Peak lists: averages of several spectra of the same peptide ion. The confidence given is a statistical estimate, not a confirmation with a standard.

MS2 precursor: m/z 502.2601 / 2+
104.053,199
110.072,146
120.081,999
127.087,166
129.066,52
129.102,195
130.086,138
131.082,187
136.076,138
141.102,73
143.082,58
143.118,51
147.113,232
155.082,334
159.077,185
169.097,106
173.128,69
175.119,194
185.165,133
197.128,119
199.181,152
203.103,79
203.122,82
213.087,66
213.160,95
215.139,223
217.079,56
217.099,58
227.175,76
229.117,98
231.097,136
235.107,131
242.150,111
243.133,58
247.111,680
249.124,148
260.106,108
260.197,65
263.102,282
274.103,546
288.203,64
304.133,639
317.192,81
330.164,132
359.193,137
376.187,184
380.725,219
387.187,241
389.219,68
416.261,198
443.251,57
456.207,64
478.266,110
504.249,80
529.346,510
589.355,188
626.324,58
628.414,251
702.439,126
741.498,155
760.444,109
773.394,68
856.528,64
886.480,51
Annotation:
247.11 → y2 +PM
304.13 → y3 +G
504.25 → y5 +SI
159.08 → b2 +SA
274.10 → b3 +D
387.19 → b4 +L
131.08 → a2
359.19 → a4
104.05 → Imm-M
Possible peptides: {"SADLISIGPM": "high, 99%"}
Mods: none
Formula: C43H74N10O15S
Monoisotopic mass: 1002.5056 Da
Explained intensity: 27%
Bonds covered: 6 of 9
Protein: Phosphate acetyltransferase (pta, P0A9M8)
Location: 670-679
Residues the ladder does not order: S1-A2, S6-I7, P9-M10

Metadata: The sample was taken from Escherichia coli. MS/MS fragmentation: HCD.